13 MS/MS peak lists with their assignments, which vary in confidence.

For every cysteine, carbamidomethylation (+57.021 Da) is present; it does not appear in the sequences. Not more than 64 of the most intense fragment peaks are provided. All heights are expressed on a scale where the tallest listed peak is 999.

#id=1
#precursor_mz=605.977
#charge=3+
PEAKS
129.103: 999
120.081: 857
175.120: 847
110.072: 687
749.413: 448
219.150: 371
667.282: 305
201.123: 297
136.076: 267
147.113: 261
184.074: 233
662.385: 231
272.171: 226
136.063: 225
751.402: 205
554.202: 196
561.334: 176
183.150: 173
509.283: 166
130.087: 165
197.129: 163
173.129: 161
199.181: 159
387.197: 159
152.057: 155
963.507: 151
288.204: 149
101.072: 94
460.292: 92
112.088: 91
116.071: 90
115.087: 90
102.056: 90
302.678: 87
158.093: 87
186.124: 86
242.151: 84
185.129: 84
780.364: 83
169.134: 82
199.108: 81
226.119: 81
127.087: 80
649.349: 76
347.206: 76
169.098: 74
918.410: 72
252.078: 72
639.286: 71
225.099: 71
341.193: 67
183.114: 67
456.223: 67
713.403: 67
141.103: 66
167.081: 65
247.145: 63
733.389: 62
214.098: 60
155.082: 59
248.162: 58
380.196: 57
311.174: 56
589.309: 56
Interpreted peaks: imm R-NH3 112.088 | y1-NH3 158.093 | y1 175.120 | y5-H2O++ 272.171 | b3-H3PO4 341.193 | y3 347.206 | b4-H3PO4 456.223 | y4 460.292 | b4 554.202 | y5 561.334 | a5 639.286 | y6 662.385 | b5 667.282 | y7 749.413 | b6 780.364
Peptide call: RT[Phospho]TDILSSISTTLTAR (0.60); or RTT[Phospho]DILSSISTTLTAR (0.35)
The fragments leave the site open.
Protein match: Kelch domain-containing protein (NCU10360, A7UWF1)

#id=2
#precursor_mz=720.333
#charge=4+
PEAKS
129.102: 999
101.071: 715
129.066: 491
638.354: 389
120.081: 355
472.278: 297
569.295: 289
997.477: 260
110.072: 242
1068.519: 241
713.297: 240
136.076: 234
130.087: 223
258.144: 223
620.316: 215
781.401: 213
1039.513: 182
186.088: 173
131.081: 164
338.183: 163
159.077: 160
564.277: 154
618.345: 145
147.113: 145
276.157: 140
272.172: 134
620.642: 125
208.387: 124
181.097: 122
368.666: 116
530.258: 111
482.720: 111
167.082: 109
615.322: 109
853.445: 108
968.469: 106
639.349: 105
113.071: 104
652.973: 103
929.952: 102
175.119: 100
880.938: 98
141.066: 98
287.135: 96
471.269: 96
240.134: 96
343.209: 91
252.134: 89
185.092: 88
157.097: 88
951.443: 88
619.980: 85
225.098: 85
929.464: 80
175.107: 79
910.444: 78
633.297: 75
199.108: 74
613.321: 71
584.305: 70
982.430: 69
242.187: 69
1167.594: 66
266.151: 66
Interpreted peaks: a2 101.071 | imm H 110.072 | b2 129.066 | y1-H2O 129.102 | y1-NH3 130.087 | imm Y 136.076 | y1 147.113 | b3 186.088 | y2-H2O 258.144 | y2 276.157 | b4 287.135 | internal SHL 338.183 | y6++ 368.666 | y4 472.278 | y12-H3PO4++ 584.305 | y12++ 633.297 | y6-H3PO4 638.354 | y9-H3PO4 853.445 | y10-H3PO4 968.469 | y11-H3PO4 1039.513 | y12-H3PO4 1167.594
Peptide call: GAGTNAASHLYDDNLLKADGSAPS[Phospho]PVEK (0.90)
Molecular formula: C119H189N34O47P | Explained intensity: 49% | Protein match: NTF2 domain-containing protein (NCU09259, Q7SF51) | Residues whose order the peaks leave open: G1-A2, N5-L16, K17-A22, P23-S24, P25-V26

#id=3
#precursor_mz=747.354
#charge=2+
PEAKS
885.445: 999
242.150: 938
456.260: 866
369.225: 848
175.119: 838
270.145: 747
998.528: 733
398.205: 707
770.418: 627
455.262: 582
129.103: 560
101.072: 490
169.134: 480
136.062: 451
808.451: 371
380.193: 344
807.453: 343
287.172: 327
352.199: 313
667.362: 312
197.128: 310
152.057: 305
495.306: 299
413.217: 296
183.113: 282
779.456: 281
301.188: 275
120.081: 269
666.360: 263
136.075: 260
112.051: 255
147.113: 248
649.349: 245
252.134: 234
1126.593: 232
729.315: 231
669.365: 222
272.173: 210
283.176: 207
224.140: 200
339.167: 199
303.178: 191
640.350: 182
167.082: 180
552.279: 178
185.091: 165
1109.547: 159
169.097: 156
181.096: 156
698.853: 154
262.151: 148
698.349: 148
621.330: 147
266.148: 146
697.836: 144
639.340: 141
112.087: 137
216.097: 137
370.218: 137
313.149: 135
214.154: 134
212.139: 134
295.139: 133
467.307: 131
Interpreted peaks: imm Q 101.072 | imm R-NH3 112.087 | y1 175.119 | b3-H3PO4 270.145 | y2 272.173 | y3-NH3 352.199 | y3 369.225 | b4-H3PO4 398.205 | y4 456.260 | y6 669.365 | y7 770.418 | y8 885.445 | y9 998.528 | y10 1126.593
Peptide call: SS[Phospho]LQIDTNVSPPR (0.55); or S[Phospho]SLQIDTNVSPPR (0.40)
The fragments leave the site open.
Protein match: GTPase activating protein (NCU06362, Q7S9U4)

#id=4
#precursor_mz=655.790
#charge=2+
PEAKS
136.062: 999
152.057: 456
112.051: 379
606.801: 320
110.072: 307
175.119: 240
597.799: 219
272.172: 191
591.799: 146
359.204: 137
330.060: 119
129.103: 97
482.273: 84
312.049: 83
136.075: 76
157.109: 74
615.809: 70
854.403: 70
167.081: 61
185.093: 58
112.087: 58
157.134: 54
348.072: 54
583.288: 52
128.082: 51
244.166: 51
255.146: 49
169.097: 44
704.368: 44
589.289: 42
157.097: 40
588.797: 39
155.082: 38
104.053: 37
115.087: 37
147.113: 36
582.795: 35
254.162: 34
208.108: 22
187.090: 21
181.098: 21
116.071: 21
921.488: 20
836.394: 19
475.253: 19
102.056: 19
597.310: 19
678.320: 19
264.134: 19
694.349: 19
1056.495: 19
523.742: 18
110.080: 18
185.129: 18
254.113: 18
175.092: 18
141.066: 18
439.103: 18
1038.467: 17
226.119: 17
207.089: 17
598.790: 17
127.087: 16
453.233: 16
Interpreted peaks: imm E 102.056 | imm R-NH3 112.087 | y1-H2O 157.109 | y1 175.119 | b2 254.162 | y3 359.204 | b4 482.273 | p-H3PO4++ 606.801 | b8-H3PO4 854.403 | b10-H3PO4 1038.467 | y10-H3PO4 1056.495
Peptide call: RPLDESSS[Phospho]PSR (0.55); or RPLDES[Phospho]SSPSR (0.25); or RPLDESS[Phospho]SPSR (0.15)
The fragments leave the site open.
Protein match: KH domain RNA binding protein (NCU09237, Q7SCU3)

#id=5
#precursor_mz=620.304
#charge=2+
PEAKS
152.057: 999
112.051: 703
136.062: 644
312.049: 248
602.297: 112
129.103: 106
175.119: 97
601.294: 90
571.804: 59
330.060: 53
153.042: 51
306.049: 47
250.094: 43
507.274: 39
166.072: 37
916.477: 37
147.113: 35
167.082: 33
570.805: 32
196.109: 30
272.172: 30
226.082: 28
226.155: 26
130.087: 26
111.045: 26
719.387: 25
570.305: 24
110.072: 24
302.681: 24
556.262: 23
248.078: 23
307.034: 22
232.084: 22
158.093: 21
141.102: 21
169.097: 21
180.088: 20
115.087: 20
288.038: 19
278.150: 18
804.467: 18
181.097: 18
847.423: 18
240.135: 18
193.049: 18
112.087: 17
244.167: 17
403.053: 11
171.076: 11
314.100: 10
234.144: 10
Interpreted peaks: y1-H2O 129.103 | y1-NH3 130.087 | y1 147.113 | b2 226.155 | y2 234.144 | y10-H3PO4++ 507.274 | y10++ 556.262 | y9-H3PO4 916.477
Peptide call: KPPSIQTS[Phospho]SSK (0.30); or KPPS[Phospho]IQTSSSK (0.25); or KPPSIQTSS[Phospho]SK (0.15); or KPPSIQT[Phospho]SSSK (0.15); or none of these (0.15)
The fragments leave the site open.
Protein match: Transcription factor Rba50 (NCU06859, Q7S0F6)

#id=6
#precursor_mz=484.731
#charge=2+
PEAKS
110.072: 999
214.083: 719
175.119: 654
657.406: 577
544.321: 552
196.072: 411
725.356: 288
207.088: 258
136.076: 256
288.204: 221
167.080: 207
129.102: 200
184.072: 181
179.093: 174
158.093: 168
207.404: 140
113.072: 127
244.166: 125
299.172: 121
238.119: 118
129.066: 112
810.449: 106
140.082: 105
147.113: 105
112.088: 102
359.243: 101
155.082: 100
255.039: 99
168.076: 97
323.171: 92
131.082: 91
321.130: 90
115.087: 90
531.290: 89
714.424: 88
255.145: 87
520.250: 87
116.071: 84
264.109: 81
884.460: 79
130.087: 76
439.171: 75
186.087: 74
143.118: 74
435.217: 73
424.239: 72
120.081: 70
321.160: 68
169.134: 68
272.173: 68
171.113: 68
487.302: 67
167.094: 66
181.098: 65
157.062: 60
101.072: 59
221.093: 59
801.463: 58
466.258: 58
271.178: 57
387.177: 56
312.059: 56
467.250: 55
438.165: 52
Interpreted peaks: imm Q 101.072 | imm R-NH3 112.088 | b2-H3PO4 157.062 | y1-NH3 158.093 | y1 175.119 | b3-H3PO4 214.083 | b2 255.039 | y2-NH3 271.178 | y2 288.204 | internal LGQ 299.172 | b3 312.059 | y3 359.243 | y4 487.302 | y5 544.321 | y6 657.406 | y7 714.424 | y8 801.463
Peptide call: S[Phospho]SGLGQALR (0.75); or SS[Phospho]GLGQALR (0.25)
The fragments leave the site open.
Protein match: Longevity-assurance protein 1 (NCU00008, Q7RY97)

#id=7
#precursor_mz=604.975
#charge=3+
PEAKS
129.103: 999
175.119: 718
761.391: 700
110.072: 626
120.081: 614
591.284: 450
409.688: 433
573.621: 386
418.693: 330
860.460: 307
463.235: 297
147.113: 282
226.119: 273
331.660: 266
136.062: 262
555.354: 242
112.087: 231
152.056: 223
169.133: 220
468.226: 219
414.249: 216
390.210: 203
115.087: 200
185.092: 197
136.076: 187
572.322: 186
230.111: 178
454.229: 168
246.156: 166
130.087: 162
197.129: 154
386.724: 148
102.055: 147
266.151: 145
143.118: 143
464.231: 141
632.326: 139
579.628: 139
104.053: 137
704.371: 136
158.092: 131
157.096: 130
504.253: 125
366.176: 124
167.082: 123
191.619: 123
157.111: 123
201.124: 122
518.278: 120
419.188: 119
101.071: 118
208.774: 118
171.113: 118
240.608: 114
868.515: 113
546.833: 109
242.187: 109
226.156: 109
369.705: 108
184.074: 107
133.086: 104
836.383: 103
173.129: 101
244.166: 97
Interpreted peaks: imm R-NH3 112.087 | b2++ 157.111 | y1-NH3 158.092 | y1 175.119 | b3-H3PO4++ 191.619 | b3++ 240.608 | y2 246.156 | b5-H2O++ 331.660 | y4 390.210 | b7-H2O++ 418.693 | b7-NH3++ 419.188 | b8-H2O++ 468.226 | y5 504.253 | y6 591.284 | y7 704.371 | y8 761.391 | b7-H2O 836.383 | y9 860.460
Peptide call: RRS[Phospho]VTSSVVGLSNGSAR (0.90)
Molecular formula: C69H126N27O28P | Explained intensity: 32% | Protein match: Mannosyl-oligosaccharide glucosidase (NCU01768, Q7RU87) | Residues whose order the peaks leave open: V4-V8, G14-S15

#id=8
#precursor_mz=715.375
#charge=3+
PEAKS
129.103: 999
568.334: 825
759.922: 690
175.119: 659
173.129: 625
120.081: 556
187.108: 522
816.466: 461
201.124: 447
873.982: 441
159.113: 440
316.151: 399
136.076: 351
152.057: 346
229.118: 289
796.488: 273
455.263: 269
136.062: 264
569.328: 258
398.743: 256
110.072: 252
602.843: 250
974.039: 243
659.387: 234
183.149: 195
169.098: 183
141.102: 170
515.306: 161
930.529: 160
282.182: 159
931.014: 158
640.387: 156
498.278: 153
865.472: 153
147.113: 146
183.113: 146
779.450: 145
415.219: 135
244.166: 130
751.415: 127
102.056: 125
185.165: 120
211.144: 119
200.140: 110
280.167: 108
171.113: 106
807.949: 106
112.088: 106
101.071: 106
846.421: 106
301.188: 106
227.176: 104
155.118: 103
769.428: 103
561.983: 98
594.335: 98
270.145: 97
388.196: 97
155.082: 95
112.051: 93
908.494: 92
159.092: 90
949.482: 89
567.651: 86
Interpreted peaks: imm E 102.056 | imm R-NH3 112.088 | a2 159.113 | b2-H2O 169.098 | internal SI-CO 173.129 | y1 175.119 | internal SI-H2O 183.113 | internal PI-CO 183.149 | b2 187.108 | internal SI 201.124 | internal PI 211.144 | internal ID 229.118 | b3-H2O 282.182 | internal SID 316.151 | y7++ 398.743 | b4 415.219 | y4-NH3 498.278 | y4 515.306 | y10++ 568.334 | y11-H3PO4++ 602.843 | y12-H3PO4++ 659.387 | y14-H3PO4++ 759.922 | y7-NH3 779.450 | y15-H3PO4++ 816.466 | y16-H3PO4++ 873.982 | y8-NH3 908.494 | y17-H3PO4++ 930.529 | y18-H3PO4++ 974.039
Peptide call: VSIDLSNLS[Phospho]PIEPLAPSRR (0.99)
Molecular formula: C90H155N26O32P | Explained intensity: 57% | Protein match: Isochorismatase family protein (NCU05807, Q7S5N6) | Residues whose order the peaks leave open: V1-S2, I3-D4, L5-S9, P10-E12, P13-A15, P16-R18

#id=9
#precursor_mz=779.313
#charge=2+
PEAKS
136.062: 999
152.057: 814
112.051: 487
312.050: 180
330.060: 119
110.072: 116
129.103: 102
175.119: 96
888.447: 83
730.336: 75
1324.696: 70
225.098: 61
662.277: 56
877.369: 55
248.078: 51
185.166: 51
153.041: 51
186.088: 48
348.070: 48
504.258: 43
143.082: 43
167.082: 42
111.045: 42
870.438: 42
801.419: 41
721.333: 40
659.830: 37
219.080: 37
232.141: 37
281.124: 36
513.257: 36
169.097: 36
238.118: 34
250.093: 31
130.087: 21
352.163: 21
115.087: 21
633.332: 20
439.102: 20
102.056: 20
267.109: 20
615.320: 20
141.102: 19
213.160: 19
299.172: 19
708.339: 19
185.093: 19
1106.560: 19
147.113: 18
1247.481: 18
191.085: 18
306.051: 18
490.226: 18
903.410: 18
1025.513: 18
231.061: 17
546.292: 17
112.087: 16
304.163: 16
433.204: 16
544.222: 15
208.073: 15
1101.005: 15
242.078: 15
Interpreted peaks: imm E 102.056 | imm R-NH3 112.087 | y1 175.119 | a2 185.166 | b2 213.160 | y2 232.141 | a3 352.163 | y4 490.226 | y6 662.277 | y8 877.369 | y12-H3PO4 1247.481
Peptide call: VLS[Phospho]DGESQGDEEGR (0.80); or VLSDGES[Phospho]QGDEEGR (0.05)
The fragments leave the site open.
Protein match: FYVE-domain-containing protein (NCU08360, Q7SGQ5)

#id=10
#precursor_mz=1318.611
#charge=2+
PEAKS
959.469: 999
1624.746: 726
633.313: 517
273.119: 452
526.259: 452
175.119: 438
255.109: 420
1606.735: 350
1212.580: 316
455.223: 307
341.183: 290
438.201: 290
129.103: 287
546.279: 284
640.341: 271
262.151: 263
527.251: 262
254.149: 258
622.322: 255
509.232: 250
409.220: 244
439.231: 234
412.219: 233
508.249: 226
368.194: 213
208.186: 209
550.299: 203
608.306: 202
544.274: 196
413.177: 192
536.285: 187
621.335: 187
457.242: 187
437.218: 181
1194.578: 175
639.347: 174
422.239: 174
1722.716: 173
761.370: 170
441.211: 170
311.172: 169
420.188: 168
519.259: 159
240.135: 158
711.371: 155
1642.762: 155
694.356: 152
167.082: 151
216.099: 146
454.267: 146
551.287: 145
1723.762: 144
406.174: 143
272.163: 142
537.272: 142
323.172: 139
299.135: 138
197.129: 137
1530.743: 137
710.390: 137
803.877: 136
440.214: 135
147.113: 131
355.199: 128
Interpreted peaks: y1 175.119 | internal VP 197.129 | internal NT 216.099 | internal LAS-H2O 254.149 | b3-H2O 255.109 | y2 262.151 | internal LAS 272.163 | b3 273.119 | internal PSN 299.135 | internal ASVP 355.199 | b4-H2O 368.194 | y3 409.220 | internal PSNN 413.177 | b5-H2O 439.231 | b5-NH3 440.214 | b5 457.242 | b6-H2O 526.259 | b6-NH3 527.251 | b6 544.274 | y4 546.279 | y5 633.313 | b7-H2O 639.347 | b8-H2O 710.390 | b8-NH3 711.371 | y6 761.370 | y8 959.469 | y11-H3PO4 1212.580 | y15-H3PO4 1624.746 | y15 1722.716
Peptide call: GNTLASIASVPSNNPSS[Phospho]PTQSHFSR (0.90); or GNTLASIASVPSNNPS[Phospho]SPTQSHFSR (0.10)
The fragments leave the site open.
Molecular formula: C107H171N34O42P | Explained intensity: 55% | Protein match: RNA binding protein Jsn1 (NCU06199, Q7SBC4) | Residues whose order the peaks leave open: G1-T3, L4-A5, I7-V10, P11-S17, P18-T19

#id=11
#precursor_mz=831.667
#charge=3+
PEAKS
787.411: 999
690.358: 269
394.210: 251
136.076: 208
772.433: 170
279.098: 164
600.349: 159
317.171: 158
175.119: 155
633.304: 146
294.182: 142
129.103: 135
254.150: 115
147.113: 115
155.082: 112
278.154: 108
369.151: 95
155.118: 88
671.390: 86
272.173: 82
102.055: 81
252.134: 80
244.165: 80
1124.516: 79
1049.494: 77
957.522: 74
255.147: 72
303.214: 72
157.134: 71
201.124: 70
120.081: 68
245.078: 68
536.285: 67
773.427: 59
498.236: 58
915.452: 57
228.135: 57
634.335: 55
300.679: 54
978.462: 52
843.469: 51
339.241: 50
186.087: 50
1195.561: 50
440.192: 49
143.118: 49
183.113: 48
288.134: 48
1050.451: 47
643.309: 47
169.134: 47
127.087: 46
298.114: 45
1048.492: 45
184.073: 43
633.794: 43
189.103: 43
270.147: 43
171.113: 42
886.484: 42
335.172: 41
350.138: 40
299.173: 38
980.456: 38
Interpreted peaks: imm E 102.055 | internal PG-CO 127.087 | imm Y 136.076 | internal PG 155.082 | y1 175.119 | internal DE 245.078 | internal PGP 252.134 | internal VPG 254.150 | y2-NH3 255.147 | y2 272.173 | b2 279.098 | y5++ 317.171 | b3 350.138 | y7++ 394.210 | y4 536.285 | b6-H3PO4 643.309 | y6 690.358 | y7 787.411 | y8 886.484
Peptide call: YDAPLT[Phospho]PS[Phospho]DAGDDEVPGPTYPR (0.90)
Molecular formula: C102H151N25O44P2 | Explained intensity: 49% | Protein match: Sorting nexin-41 (vsp-6, Q7SB54) | Residues whose order the peaks leave open: Y1-D2, P4-E14, T19-Y20

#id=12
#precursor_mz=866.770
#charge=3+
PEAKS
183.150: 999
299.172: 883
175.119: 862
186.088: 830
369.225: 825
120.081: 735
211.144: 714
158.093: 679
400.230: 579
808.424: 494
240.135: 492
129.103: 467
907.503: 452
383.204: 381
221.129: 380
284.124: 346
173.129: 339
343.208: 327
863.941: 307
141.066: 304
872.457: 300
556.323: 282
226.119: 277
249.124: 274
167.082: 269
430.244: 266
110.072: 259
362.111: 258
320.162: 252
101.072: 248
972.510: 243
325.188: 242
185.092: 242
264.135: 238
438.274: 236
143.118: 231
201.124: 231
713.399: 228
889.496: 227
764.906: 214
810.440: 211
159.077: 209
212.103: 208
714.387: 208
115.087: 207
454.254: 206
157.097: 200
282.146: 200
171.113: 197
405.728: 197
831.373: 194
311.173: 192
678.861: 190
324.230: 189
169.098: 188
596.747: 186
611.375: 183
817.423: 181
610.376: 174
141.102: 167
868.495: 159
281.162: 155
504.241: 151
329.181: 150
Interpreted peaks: a2 158.093 | y1 175.119 | b2 186.088 | b3-H2O 281.162 | b3-NH3 282.146 | b3 299.172 | internal IPI 324.230 | internal INP 325.188 | y3 343.208 | internal S[Phospho]PP 362.111 | y8++ 405.728 | y4 430.244 | internal PIIN 438.274 | y9++ 454.254 | y7 713.399 | y8 810.440 | y9-H2O 889.496 | y9 907.503
Peptide call: NAIPIINPATGITM[Oxidation]TS[Phospho]PPPSVSPAR (0.65); or NAIPIINPATGITM[Oxidation]T[Phospho]SPPPSVSPAR (0.10); or NAIPIINPATGIT[Phospho]M[Oxidation]TSPPPSVSPAR (0.10); or none of these (0.15)
The fragments leave the site open.
Protein match: Uncharacterized protein (NCU01559, Q1K4Y0)

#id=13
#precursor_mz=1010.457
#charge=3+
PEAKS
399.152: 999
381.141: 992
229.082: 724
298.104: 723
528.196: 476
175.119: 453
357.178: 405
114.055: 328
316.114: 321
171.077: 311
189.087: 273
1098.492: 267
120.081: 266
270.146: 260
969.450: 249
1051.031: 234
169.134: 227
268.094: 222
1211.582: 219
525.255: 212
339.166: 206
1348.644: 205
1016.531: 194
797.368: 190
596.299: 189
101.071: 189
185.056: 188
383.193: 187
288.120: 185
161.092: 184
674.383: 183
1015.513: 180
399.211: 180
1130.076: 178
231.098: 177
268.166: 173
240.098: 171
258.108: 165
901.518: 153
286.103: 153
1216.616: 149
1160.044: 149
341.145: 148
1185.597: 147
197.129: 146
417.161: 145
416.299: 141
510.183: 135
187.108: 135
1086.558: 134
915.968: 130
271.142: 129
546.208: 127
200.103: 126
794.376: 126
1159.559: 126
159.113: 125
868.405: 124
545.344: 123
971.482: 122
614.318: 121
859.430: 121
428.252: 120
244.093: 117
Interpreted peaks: imm Q 101.071 | imm F 120.081 | a2 161.092 | b2-H2O 171.077 | b2 189.087 | b3-H2O 270.146 | b4-H2O 357.178 | y3 416.299 | y4 545.344 | b7-H3PO4 614.318 | y5 674.383 | y7 901.518 | y8 1016.531 | y20++ 1159.559 | y10 1216.616
Peptide call: TSVSVGT[Phospho]PVADQFADEEAEDQVEELRK (0.40); or TSVS[Phospho]VGTPVADQFADEEAEDQVEELRK (0.35); or T[Phospho]SVSVGTPVADQFADEEAEDQVEELRK (0.05); or TS[Phospho]VSVGTPVADQFADEEAEDQVEELRK (0.05)
The fragments leave the site open.
Protein match: Orotidine 5'-phosphate decarboxylase (pyr-4, P05035)

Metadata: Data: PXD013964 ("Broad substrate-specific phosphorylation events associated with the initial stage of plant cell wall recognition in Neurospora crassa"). The analysed material came from Neurospora crassa. The proteins had been digested by trypsin. The measurements were made on Q Exactive.